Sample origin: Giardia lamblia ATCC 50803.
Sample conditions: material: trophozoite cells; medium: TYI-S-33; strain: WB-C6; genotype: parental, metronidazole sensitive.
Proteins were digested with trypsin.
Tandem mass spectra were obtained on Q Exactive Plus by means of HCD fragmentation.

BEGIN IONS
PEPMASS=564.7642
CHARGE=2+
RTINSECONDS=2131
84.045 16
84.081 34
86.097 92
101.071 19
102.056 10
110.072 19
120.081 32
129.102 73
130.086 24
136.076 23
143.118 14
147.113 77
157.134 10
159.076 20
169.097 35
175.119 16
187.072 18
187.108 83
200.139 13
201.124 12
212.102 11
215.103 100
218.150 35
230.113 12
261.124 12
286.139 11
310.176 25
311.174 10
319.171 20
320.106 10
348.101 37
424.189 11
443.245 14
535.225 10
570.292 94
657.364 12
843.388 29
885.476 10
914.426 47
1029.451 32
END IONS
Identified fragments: 84.081 (immonium K-17); 129.102 (y1-18); 130.086 (y1-17); 136.076 (immonium Y); 147.113 (y1); 159.076 (int. GT); 187.072 (int. DA); 187.108 (a2); 212.102 (int. AGT-18); 215.103 (b2); 230.113 (int. AGT); 261.124 (int. PY); 286.139 (b3); 310.176 (y2); 424.189 (int. PYY); 570.292 (y4); 843.388 (y7); 914.426 (y8); 1029.451 (y9)
Peptide: VDAGTDPYYK, 99%
Matched intensity: 62%; Source protein: Aminoacyl-histidine dipeptidase (GL50803_008407, A8BS90); Location: 218-227; Species: Giardia intestinalis; Stretches of unproven order: G4-D6, P7-Y8